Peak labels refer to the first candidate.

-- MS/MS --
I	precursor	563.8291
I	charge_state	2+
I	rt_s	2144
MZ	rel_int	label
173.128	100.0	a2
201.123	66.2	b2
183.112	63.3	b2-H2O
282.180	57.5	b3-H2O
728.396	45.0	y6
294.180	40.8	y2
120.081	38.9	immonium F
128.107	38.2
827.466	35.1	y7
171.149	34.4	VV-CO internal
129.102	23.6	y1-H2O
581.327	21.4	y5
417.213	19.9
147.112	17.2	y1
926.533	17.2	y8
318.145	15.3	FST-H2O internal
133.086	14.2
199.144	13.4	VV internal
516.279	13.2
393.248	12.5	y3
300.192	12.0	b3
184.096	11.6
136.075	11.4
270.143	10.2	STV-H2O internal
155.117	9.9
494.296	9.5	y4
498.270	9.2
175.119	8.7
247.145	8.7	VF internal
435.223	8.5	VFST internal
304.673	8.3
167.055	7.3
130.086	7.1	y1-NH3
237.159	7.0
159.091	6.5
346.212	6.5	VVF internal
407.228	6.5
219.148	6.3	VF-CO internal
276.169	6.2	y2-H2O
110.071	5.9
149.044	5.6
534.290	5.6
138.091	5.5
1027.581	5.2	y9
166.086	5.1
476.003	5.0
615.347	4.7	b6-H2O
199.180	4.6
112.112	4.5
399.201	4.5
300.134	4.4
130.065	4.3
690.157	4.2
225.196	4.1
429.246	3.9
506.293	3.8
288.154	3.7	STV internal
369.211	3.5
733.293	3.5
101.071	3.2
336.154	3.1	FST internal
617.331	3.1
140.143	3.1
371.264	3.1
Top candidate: VTVVFSTVFK (99%)
PTMs: none; Calculated mass: 1125.6434 Da; Bond coverage: 9 of 9; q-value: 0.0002; Source protein: Actin-related protein 2/3 complex subunit 2 (Arpc2, Q9CVB6); Position in protein: 161-170; Stretches of unproven order: none

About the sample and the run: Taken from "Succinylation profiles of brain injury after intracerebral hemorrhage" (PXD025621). The sample under study is from Mus musculus. Conditions of this sample: strain: C57BL/6; material: brain tissue; treatment: sham (saline injection); time: 3 days after surgery; extract: succinyllysine-enriched peptides. The enzyme used for digestion was trypsin. Instrument and fragmentation method: Q Exactive HF, HCD.